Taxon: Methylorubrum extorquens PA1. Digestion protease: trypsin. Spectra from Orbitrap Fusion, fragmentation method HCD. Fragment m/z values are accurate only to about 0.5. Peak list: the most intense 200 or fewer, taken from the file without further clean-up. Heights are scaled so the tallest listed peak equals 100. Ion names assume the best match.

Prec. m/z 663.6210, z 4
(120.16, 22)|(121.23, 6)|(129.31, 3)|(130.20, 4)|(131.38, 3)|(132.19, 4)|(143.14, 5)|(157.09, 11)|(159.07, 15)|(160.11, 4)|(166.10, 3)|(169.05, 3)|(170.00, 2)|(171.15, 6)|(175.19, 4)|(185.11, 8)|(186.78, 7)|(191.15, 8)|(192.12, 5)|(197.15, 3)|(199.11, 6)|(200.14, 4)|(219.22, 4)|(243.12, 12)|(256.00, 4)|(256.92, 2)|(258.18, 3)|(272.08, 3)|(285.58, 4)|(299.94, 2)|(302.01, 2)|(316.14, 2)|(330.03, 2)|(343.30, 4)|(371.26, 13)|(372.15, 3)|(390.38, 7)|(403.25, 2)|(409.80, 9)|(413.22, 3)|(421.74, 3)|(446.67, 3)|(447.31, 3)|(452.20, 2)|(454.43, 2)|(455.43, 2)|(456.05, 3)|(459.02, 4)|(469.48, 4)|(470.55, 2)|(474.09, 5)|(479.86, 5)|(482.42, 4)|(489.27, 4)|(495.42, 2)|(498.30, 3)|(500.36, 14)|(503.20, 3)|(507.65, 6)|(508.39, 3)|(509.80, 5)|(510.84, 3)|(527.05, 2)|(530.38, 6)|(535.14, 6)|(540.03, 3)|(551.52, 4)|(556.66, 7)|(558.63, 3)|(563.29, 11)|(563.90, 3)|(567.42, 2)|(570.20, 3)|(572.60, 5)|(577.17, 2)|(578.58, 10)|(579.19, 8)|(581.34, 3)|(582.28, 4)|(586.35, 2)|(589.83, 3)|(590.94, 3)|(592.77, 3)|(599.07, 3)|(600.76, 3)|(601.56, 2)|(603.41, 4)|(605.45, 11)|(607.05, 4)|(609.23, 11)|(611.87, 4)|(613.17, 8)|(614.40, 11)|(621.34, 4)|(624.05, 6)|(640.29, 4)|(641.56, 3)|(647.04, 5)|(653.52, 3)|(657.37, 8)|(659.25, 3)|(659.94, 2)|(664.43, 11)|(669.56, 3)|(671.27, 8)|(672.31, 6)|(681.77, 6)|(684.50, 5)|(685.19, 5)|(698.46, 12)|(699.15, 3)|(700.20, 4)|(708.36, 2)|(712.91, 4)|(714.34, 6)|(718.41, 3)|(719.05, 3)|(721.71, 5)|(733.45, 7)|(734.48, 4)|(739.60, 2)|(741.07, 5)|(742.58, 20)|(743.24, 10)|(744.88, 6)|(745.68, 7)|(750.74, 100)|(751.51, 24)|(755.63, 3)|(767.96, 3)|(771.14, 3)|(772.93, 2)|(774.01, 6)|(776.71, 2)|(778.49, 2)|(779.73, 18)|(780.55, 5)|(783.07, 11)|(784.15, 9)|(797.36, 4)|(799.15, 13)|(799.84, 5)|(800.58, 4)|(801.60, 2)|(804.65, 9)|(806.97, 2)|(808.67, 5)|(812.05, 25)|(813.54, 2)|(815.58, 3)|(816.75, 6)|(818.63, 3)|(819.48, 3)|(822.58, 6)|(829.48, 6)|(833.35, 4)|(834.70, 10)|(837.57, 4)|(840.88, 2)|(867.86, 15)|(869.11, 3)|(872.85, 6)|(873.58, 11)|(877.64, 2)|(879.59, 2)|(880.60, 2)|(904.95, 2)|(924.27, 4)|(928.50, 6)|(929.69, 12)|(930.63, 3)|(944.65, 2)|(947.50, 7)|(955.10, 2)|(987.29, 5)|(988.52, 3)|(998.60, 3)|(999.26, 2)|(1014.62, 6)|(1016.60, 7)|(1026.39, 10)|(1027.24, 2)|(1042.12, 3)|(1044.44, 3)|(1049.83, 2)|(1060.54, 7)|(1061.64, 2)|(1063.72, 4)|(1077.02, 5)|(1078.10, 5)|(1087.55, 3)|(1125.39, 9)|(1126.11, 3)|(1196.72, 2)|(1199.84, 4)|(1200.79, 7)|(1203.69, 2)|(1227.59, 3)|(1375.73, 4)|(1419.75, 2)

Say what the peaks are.
750.74 y21³⁺; 812.05 y23³⁺; 120.16 imm F; 742.58 y14²⁺; 779.73 y22³⁺; 867.86 b17²⁺ or y16²⁺; 500.36 b5; 799.15 y15²⁺; 157.09 y1-H2O; 1026.39 y19²⁺; 804.65 y7; 1125.39 y21²⁺; 613.17 b12²⁺; 191.15 a2; 175.19 y1; 316.14 b3

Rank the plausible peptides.
- FAPSPTGFLHIGNARPALLNALFAR	98%

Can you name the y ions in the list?
y1, y7, y14, y15, y19, y21, y22 and y23.